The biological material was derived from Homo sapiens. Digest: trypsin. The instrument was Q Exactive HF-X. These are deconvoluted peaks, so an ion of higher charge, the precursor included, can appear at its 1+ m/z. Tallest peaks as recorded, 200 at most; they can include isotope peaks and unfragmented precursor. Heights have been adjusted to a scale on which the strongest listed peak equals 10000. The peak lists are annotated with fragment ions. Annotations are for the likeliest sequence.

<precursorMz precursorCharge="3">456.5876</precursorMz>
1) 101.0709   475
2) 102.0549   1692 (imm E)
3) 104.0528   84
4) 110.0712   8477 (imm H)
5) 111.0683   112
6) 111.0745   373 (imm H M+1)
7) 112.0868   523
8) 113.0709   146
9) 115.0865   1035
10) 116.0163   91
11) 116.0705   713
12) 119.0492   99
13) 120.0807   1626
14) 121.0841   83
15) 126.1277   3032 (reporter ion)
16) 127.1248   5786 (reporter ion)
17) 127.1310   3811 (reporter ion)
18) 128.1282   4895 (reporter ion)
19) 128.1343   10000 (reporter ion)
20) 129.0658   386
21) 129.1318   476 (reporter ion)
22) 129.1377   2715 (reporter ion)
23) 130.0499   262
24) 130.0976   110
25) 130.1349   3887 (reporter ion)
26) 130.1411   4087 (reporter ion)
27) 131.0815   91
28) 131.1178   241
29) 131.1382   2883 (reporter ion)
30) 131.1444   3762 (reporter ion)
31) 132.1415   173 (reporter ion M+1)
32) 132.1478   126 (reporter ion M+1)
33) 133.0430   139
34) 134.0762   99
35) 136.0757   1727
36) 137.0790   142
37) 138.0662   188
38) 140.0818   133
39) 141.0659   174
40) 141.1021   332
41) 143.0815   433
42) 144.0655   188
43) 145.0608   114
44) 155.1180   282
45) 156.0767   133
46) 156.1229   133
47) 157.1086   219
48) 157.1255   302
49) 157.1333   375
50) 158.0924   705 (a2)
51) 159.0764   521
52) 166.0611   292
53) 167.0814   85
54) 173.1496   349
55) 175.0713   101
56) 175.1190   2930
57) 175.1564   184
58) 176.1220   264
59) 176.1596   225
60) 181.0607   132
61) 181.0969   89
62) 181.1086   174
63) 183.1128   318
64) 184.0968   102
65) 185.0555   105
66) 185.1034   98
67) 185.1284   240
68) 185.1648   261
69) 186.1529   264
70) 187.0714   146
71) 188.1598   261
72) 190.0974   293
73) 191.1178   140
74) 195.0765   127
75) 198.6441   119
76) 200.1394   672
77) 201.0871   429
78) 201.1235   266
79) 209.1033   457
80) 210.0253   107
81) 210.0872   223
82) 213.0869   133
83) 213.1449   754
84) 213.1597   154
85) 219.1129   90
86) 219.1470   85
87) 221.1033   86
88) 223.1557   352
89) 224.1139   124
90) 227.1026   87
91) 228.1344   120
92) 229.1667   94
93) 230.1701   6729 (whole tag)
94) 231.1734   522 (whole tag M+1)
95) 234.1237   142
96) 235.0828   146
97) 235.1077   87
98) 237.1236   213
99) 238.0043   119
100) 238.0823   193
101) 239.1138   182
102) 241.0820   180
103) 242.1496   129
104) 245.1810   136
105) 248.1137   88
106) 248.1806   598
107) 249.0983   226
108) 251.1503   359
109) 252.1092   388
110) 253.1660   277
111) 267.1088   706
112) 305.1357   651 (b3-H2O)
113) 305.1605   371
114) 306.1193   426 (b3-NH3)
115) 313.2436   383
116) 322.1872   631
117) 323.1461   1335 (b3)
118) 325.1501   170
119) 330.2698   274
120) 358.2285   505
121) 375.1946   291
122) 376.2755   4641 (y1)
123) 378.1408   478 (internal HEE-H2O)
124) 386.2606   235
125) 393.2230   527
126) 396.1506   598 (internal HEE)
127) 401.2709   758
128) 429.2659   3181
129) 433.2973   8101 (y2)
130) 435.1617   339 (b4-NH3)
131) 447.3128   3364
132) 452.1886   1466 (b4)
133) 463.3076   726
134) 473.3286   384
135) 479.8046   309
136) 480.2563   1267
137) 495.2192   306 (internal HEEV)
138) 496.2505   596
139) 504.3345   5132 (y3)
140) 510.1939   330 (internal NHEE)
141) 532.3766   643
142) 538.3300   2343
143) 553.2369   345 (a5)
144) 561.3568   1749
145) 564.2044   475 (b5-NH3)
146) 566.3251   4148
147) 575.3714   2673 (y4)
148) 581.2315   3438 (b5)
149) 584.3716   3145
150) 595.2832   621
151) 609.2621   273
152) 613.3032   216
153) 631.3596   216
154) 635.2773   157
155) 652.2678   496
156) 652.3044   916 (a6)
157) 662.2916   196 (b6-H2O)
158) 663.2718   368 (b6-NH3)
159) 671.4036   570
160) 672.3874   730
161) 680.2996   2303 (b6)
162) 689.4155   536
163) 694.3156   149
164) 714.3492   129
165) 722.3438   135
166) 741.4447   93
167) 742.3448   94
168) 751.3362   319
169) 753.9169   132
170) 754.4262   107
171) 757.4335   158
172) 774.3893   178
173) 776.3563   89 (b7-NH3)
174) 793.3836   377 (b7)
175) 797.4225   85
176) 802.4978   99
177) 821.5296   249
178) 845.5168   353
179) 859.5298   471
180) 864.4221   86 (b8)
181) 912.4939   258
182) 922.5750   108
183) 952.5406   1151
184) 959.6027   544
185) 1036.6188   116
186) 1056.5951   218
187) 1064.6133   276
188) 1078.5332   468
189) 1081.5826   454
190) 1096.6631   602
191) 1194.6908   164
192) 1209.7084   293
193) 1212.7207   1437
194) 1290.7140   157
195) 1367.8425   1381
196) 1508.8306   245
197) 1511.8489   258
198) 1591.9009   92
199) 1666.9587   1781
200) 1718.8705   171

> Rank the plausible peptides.
ANHEEVLAAGK(tmt)
Confidence: 0.99
Lower-ranked matches: -